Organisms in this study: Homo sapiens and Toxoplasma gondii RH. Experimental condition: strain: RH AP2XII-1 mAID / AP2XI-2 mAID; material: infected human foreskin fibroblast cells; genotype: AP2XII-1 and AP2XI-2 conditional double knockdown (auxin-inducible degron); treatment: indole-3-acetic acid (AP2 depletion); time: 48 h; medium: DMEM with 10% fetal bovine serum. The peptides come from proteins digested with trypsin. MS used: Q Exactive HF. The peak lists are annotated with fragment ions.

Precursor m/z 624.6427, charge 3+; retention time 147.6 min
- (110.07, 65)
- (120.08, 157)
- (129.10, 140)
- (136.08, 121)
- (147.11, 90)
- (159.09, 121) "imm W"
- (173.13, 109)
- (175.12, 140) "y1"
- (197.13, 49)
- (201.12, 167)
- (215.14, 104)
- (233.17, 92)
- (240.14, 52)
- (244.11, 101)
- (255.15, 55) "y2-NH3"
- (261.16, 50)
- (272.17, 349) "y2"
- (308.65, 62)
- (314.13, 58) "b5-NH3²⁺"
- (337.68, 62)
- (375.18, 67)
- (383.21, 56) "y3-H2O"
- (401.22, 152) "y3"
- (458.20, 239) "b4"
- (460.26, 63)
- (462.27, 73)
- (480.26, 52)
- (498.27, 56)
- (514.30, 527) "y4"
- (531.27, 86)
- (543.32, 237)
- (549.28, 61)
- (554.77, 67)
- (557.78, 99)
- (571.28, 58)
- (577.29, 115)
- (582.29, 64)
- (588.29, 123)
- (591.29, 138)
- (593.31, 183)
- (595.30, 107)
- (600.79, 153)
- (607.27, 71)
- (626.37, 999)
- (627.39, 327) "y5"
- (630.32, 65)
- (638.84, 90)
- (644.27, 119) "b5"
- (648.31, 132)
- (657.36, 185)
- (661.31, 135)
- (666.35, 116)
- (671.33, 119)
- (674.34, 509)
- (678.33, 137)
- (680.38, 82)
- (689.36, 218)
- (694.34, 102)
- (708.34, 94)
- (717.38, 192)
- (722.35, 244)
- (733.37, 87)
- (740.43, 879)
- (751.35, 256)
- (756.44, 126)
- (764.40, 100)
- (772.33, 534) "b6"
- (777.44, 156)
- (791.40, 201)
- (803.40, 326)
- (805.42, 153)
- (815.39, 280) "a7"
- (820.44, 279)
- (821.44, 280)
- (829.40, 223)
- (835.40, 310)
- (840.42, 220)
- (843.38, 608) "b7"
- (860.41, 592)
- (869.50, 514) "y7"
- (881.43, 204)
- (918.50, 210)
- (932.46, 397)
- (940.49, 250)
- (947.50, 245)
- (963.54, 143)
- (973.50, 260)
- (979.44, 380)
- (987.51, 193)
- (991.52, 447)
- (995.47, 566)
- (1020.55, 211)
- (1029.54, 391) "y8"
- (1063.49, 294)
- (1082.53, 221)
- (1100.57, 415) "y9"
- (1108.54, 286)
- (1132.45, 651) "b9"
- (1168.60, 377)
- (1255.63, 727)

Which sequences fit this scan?
GREDWQAC[Carbamidomethyl]ELLLEPR
How sure: 0.99

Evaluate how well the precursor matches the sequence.
The error is +3.6 ppm, given a calculated m/z of 624.6405.